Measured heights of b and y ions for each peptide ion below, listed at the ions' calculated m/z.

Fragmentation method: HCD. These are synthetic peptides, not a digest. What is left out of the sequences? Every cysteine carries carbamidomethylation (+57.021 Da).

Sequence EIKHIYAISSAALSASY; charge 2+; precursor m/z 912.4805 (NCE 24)
mz:182.081 ab:16 y_1
mz:269.113 ab:54 y_2
mz:340.150 ab:15 y_3
mz:427.182 ab:28 y_4
mz:540.266 ab:30 y_5
mz:607.332 ab:19 b_11^2+
mz:611.304 ab:24 y_6
mz:621.372 ab:30 b_5
mz:642.851 ab:80 b_12^2+
mz:682.341 ab:11 y_7
mz:699.393 ab:63 b_13^2+
mz:742.909 ab:65 b_14^2+
mz:778.428 ab:72 b_15^2+
mz:784.435 ab:27 b_6
mz:821.944 ab:100 b_16^2+
mz:855.472 ab:21 b_7
mz:856.405 ab:33 y_9
mz:968.556 ab:57 b_8
mz:1055.588 ab:15 b_9
mz:1203.589 ab:11 y_12
mz:1213.658 ab:21 b_11
mz:1284.695 ab:38 b_12
mz:1397.779 ab:39 b_13
mz:1484.811 ab:10 b_14

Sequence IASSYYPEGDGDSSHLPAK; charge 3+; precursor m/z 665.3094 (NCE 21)
mz:147.113 ab:1 y_1
mz:185.128 ab:48 b_2
mz:272.160 ab:8 b_3
mz:315.203 ab:8 y_3
mz:359.193 ab:2 b_4
mz:370.208 ab:1 y_7^2+
mz:456.233 ab:2 y_9^2+
mz:522.256 ab:5 b_5
mz:542.257 ab:2 y_11^2+
mz:606.778 ab:1 y_12^2+
mz:655.305 ab:66 y_13^2+
mz:685.319 ab:4 b_6
mz:736.836 ab:44 y_14^2+
mz:739.410 ab:1 y_7
mz:818.368 ab:19 y_15^2+
mz:861.884 ab:17 y_16^2+
mz:905.400 ab:100 y_17^2+
mz:911.458 ab:2 y_9
mz:940.919 ab:25 y_18^2+
mz:1083.506 ab:2 y_11
mz:1309.602 ab:7 y_13

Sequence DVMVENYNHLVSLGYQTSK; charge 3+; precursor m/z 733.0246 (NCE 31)
mz:147.113 ab:10 y_1
mz:215.103 ab:100 b_2
mz:234.145 ab:18 y_2
mz:335.193 ab:28 y_3
mz:346.143 ab:48 b_3
mz:445.212 ab:6 b_4
mz:463.251 ab:11 y_4
mz:616.835 ab:7 y_11^2+
mz:626.314 ab:11 y_5
mz:673.857 ab:7 y_12^2+
mz:683.336 ab:47 y_6
mz:755.388 ab:10 y_13^2+
mz:796.420 ab:19 y_7
mz:812.410 ab:24 y_14^2+
mz:867.911 ab:19 b_15^2+
mz:876.931 ab:65 y_15^2+
mz:883.452 ab:68 y_8
mz:926.465 ab:64 y_16^2+
mz:982.520 ab:49 y_9
mz:991.986 ab:53 y_17^2+
mz:1095.604 ab:25 y_10
mz:1232.663 ab:13 y_11
mz:1346.706 ab:9 y_12

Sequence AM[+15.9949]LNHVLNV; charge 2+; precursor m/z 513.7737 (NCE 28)
mz:118.086 ab:26 y_1
mz:219.080 ab:36 b_2
mz:232.129 ab:65 y_2
mz:292.136 ab:9 b_5^2+
mz:332.164 ab:6 b_3
mz:341.671 ab:27 b_6^2+
mz:345.213 ab:7 y_3
mz:398.213 ab:14 b_7^2+
mz:446.207 ab:2 b_4
mz:455.234 ab:26 b_8^2+
mz:581.341 ab:7 y_5
mz:583.266 ab:32 b_5
mz:682.334 ab:70 b_6
mz:695.383 ab:8 y_6
mz:795.418 ab:100 b_7
mz:808.468 ab:34 y_7
mz:909.461 ab:48 b_8
mz:955.503 ab:2 y_8

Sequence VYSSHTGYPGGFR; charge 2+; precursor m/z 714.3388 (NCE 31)
mz:175.119 ab:10 y_1
mz:263.139 ab:18 b_2
mz:322.187 ab:2 y_2
mz:350.171 ab:4 b_3
mz:436.230 ab:5 y_4
mz:496.241 ab:32 y_9^2+
mz:533.283 ab:65 y_5
mz:539.757 ab:12 y_10^2+
mz:574.262 ab:30 b_5
mz:583.273 ab:30 y_11^2+
mz:664.805 ab:21 y_12^2+
mz:675.310 ab:8 b_6
mz:696.346 ab:17 y_6
mz:732.331 ab:5 b_7
mz:753.368 ab:81 y_7
mz:854.416 ab:100 y_8
mz:895.394 ab:10 b_8
mz:991.474 ab:32 y_9
mz:992.447 ab:7 b_9
mz:1078.506 ab:18 y_10
mz:1165.538 ab:42 y_11
mz:1328.602 ab:4 y_12

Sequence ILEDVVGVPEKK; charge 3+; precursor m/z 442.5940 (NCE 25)
mz:147.113 ab:12 y_1
mz:227.175 ab:32 b_2
mz:251.155 ab:20 y_4^2+
mz:275.208 ab:21 y_2
mz:329.200 ab:6 y_6^2+
mz:378.734 ab:8 y_7^2+
mz:404.250 ab:2 y_3
mz:428.269 ab:6 y_8^2+
mz:471.245 ab:4 b_4
mz:485.782 ab:10 y_9^2+
mz:501.303 ab:88 y_4
mz:550.303 ab:100 y_10^2+
mz:570.313 ab:15 b_5
mz:600.372 ab:6 y_5
mz:606.845 ab:81 y_11^2+
mz:657.393 ab:69 y_6
mz:726.403 ab:17 b_7
mz:756.461 ab:30 y_7
mz:855.530 ab:5 y_8
mz:970.557 ab:8 y_9

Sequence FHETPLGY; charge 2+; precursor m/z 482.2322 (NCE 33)
mz:182.081 ab:100 y_1
mz:239.103 ab:62 y_2
mz:285.135 ab:41 b_2
mz:414.177 ab:33 b_3
mz:515.225 ab:51 b_4
mz:550.287 ab:2 y_5
mz:612.278 ab:8 b_5
mz:725.362 ab:10 b_6
mz:782.383 ab:10 b_7

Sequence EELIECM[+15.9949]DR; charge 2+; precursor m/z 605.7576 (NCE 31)
mz:175.119 ab:8 y_1
mz:259.092 ab:45 b_2
mz:290.146 ab:4 y_2
mz:363.631 ab:2 y_5^2+
mz:372.177 ab:20 b_3
mz:420.173 ab:8 y_6^2+
mz:437.181 ab:5 y_3
mz:476.715 ab:4 y_7^2+
mz:597.212 ab:35 y_4
mz:726.255 ab:100 y_5
mz:839.339 ab:46 y_6
mz:952.423 ab:20 y_7

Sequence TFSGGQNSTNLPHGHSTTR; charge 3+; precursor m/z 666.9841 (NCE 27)
mz:249.123 ab:14 b_2
mz:336.155 ab:2 b_3
mz:446.723 ab:6 y_8^2+
mz:503.265 ab:1 y_9^2+
mz:610.810 ab:5 y_11^2+
mz:654.326 ab:10 y_12^2+
mz:658.327 ab:3 y_6
mz:711.348 ab:18 y_13^2+
mz:775.377 ab:4 y_14^2+
mz:795.386 ab:3 y_7
mz:803.888 ab:10 y_15^2+
mz:832.398 ab:25 y_16^2+
mz:875.914 ab:100 y_17^2+
mz:892.438 ab:10 y_8

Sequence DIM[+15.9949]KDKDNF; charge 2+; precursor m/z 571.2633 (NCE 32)
mz:166.086 ab:42 y_1
mz:229.118 ab:90 b_2
mz:280.129 ab:25 y_2
mz:376.154 ab:31 b_3
mz:395.156 ab:4 y_3
mz:431.702 ab:14 b_7^2+
mz:457.208 ab:97 y_7^2+
mz:488.724 ab:31 b_8^2+
mz:513.750 ab:37 y_8^2+
mz:523.251 ab:24 y_4
mz:619.276 ab:20 b_5
mz:638.278 ab:63 y_5
mz:747.371 ab:10 b_6
mz:766.373 ab:100 y_6
mz:862.398 ab:23 b_7
mz:913.408 ab:84 y_7
mz:976.440 ab:12 b_8